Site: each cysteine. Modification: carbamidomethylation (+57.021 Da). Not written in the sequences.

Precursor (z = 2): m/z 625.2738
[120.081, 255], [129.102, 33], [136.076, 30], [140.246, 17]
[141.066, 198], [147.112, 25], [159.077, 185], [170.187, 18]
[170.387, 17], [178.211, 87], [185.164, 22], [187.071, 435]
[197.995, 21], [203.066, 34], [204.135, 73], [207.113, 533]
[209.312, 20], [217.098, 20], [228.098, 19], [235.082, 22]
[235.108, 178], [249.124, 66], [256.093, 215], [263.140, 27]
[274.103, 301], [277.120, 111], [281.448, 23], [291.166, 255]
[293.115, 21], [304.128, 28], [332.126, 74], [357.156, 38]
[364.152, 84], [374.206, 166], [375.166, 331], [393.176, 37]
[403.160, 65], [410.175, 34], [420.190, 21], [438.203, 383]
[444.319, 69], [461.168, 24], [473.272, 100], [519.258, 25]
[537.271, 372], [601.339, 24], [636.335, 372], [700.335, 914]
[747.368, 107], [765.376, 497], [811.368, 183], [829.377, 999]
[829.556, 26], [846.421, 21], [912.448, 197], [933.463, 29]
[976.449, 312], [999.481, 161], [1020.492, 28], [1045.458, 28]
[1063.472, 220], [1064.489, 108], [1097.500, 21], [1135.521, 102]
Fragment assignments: 120.081 [imm(F)], 129.102 [y1-H2O+], 136.076 [imm(Y)], 147.112 [y1+], 159.077 [a2+], 187.071 [b2+], 203.066 [int(DS)], 204.135 [y2+], 207.113 [int(SF-CO)], 217.098 [int(SF-H2O)], 235.108 [int(SF)], 249.124 [int(FE-CO)], 256.093 [b3-H2O+], 263.140 [int(YV)], 274.103 [b3+], 277.120 [int(FE)], 291.166 [y3+], 293.115 [int(EY)], 364.152 [int(SFE)], 374.206 [y4-CH4SO+], 403.160 [b4-H2O+], 410.175 [int(YVM[Oxidation])], 420.190 [y4-H2O+], 438.203 [y4+], 473.272 [y5-CH4SO+], 519.258 [y5-H2O+], 537.271 [y5+], 636.335 [y6-CH4SO+], 700.335 [y6+], 765.376 [y7-CH4SO+], 811.368 [y7-H2O+], 829.377 [y7+], 912.448 [y8-CH4SO+], 976.449 [y8+], 999.481 [y9-CH4SO+], 1045.458 [y9-H2O+], 1063.472 [y9+]
Proposed peptide: ADSFEYVM[Oxidation]SGK
Posterior probability: 99%
Close rivals: none
Molecular formula: C54H80N12O20S
Theoretical neutral mass: 1248.5333 Da
Matched intensity: 84%
Measured neutral mass: 1248.533 Da

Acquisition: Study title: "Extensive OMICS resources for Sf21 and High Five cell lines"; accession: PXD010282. The study's record names Spodoptera frugiperda and Trichoplusia ni. Experimental condition: strain: High Five; material: cells; extract: tryptic peptides, high pH reversed-phase prefractionated; method: MaxQuant Andromeda peak list, HCD FTMS. Proteins were digested with trypsin. Charge deconvolution was applied to those fragments whose charge was readable.